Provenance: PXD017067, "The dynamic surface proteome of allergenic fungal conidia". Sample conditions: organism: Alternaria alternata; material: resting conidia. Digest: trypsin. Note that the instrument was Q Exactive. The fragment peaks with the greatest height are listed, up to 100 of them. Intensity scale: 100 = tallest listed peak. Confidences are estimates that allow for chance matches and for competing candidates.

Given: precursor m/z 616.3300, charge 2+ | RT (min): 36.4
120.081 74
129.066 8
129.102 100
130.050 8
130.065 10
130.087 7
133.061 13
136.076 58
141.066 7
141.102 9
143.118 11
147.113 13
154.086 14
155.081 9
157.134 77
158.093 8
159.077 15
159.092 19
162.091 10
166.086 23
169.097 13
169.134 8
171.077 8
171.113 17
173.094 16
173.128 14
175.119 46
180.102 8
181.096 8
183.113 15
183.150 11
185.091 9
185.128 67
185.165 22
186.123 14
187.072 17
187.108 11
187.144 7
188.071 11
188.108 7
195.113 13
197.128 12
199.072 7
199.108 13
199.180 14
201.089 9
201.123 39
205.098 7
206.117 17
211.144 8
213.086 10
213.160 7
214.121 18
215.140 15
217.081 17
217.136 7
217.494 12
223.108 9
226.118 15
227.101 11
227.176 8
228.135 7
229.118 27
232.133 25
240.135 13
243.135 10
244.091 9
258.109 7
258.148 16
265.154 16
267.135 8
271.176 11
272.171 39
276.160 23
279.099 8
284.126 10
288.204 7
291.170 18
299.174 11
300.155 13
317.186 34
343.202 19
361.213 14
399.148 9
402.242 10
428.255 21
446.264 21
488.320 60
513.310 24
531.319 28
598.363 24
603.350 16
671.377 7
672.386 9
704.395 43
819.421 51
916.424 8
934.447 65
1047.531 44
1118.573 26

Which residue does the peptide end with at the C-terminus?
R = arginine.

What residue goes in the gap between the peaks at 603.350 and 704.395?
The gap amounts to 101.045; the matching residue is threonine (T) at residue mass 101.048.

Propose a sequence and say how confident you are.
IALDDTDSIIR, probability 0.99

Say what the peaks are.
[(157.134, "a2"), (158.093, "y1-NH3"), (175.119, "y1"), (185.128, "b2"), (271.176, "y2-NH3"), (288.204, "y2"), (300.155, "internal ALD"), (488.320, "y4"), (603.350, "y5"), (704.395, "y6"), (819.421, "y7"), (934.447, "y8"), (1047.531, "y9"), (1118.573, "y10")]

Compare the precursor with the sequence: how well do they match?
By calculation the m/z is 616.3301, which means an error of -0.1 ppm.

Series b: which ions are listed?
b2.

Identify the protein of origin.
homocitrate synthase (AA0117_g10888, A0A177DFC7, Alternaria alternata), residues 413 to 423.

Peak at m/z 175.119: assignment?
At m/z 175.119: y1, corresponding to the last residue (R), charge 1+.